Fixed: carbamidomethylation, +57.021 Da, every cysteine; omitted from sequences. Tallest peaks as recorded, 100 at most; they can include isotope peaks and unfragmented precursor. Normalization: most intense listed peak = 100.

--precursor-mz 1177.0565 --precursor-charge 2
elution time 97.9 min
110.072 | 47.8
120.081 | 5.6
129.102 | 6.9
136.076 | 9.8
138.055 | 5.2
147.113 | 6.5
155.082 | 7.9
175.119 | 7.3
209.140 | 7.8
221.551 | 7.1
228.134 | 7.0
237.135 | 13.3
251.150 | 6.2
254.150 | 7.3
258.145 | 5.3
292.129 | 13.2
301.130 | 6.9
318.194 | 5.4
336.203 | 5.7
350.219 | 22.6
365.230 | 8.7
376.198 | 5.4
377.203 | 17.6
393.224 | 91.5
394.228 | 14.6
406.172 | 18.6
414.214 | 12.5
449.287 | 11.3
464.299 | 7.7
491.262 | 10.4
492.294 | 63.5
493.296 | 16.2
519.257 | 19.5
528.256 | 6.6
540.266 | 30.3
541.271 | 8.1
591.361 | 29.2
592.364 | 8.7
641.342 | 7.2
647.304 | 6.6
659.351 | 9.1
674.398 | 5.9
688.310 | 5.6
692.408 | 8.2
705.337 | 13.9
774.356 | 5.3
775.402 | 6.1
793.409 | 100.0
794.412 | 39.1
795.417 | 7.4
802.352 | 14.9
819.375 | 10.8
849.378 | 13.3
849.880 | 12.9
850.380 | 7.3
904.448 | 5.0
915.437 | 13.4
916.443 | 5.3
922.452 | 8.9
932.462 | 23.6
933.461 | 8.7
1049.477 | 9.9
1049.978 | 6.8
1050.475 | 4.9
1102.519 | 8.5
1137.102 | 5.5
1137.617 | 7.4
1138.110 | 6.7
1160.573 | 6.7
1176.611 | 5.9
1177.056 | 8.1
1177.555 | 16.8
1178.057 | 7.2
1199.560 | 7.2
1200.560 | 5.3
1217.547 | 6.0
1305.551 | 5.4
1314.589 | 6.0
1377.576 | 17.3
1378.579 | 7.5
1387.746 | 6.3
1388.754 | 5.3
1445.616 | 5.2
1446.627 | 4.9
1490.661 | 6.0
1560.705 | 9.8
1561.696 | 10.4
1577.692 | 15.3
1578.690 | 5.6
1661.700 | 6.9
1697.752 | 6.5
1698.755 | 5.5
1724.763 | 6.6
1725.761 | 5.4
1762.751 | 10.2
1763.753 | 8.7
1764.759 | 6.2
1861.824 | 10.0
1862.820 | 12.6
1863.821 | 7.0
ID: (+43.01)-VIHVVTSEMDNYEPGVYTEK (99%)
Modified residues: carbamylation on the N-terminus
Elemental formula: C103H157N25O36S
Matched intensity: 69%
Bonds covered: 13 of 19
Precursor neutral mass: 2352.098 Da
Peak assignments:
793.409  y7
393.224  b3
492.294  b4
110.072  imm(H)
794.412  y7 M+1
540.266  y4
591.361  b5
350.219  internal-IHV
377.203  y3
1177.555  parent^2 M+1
493.296  b4 M+1
394.228  b3 M+1
237.135  internal-HV
849.378  b15-17^2
849.880  b15-17^2 M+1
1862.820  y16 M+1
449.287  internal-IHVV
1561.696  b13 M+1
1762.751  y15
1861.824  y16
1049.477  y18^2
1560.705  b13
136.076  imm(Y)
922.452  y8
592.364  b5 M+1
365.230  a3
1763.753  y15 M+1
692.408  b6
1177.056  parent^2
541.271  y4 M+1
155.082  internal-PG
209.140  internal-HV-28
464.299  a4
795.417  y7 M+2
850.380  b15-17^2 M+2
254.150  internal-PGV
1199.560  y10
1178.057  parent^2 M+2
1863.821  y16 M+2
129.102  y1-18
1661.700  y14
1049.978  y18^2 M+1
647.304  internal-PGVYTE
147.113  y1
1697.752  b15-17
251.150  internal-IH
1764.759  y15 M+2
775.402  y7-18
1314.589  y11
674.398  b6-18
336.203  internal-HVV
1698.755  b15-17 M+1
1200.560  y10 M+1
258.145  y2-18
1445.616  y12
904.448  y8-18
1446.627  y12 M+1
1050.475  y18^2 M+2

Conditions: Biological source: Homo sapiens. Sample conditions: material: bladder tissue; method: LC-MS/MS, Q Exactive HF. The digesting enzyme was trypsin. Fragmentation method: HCD.